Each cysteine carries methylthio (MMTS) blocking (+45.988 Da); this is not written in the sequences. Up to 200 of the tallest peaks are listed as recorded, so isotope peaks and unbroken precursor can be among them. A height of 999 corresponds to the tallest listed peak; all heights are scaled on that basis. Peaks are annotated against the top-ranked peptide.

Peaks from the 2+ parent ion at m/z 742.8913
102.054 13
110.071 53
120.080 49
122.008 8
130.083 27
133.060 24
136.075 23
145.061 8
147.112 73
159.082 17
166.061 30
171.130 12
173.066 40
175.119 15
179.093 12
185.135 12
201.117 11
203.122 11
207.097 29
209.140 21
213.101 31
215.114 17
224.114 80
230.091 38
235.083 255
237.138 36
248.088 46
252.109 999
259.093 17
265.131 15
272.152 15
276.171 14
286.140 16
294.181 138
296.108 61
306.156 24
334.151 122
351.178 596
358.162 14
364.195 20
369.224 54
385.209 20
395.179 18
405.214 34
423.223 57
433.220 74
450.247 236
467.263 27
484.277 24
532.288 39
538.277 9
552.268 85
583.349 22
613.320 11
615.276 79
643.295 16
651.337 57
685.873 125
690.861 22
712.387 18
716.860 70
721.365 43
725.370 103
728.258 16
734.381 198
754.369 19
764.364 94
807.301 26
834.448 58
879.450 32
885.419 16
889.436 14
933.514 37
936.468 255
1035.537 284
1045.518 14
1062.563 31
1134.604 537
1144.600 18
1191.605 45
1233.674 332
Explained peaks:
- y1, 147.112
- y2, 294.181
- y3, 423.223
- y4, 552.268
- y5, 651.337
- y7, 879.450
- y8, 936.468
- y9, 1035.537
- y10, 1134.604
- y11, 1233.674
- y12^2+, 685.873
- b2, 252.109
- b3, 351.178
- b4, 450.247
- b7, 721.365
- b8, 834.448
- b9, 933.514
- b9^2+, 467.263
- b10, 1062.563
- b11, 1191.605
- y2-H2O, 276.171
- y3-H2O, 405.214
- b2-NH3, 235.083
- b3-NH3, 334.151
- b4-NH3, 433.220
- b5-NH3, 532.288
- a2, 224.114
- precursor-NH3^2+, 734.381
- EE internal, 259.093
- GDI internal, 286.140
- VEE internal, 358.162
- VGDI internal, 385.209
- Imm-E, 102.054
- Imm-H, 110.071
- Imm-F, 120.080
Peptide candidates: {"NHVVVGDIVEEFK": "firm, 99%"}
Modified residues: none | Formula: C67H105N17O21 | Mass error: +0.6 ppm | Explained intensity: 80% | Source protein: FAS1 domain-containing protein (HPBE_LOCUS697, A0A183F3F4) | Species: Heligmosomoides polygyrus

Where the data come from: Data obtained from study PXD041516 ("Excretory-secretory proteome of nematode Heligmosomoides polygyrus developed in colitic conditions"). The analysed material came from Heligmosomoides polygyrus bakeri. Sample details: material: excretory-secretory products; time: L4 stage (6 days post infection). Digested with trypsin. Which instrument? LTQ Orbitrap Elite.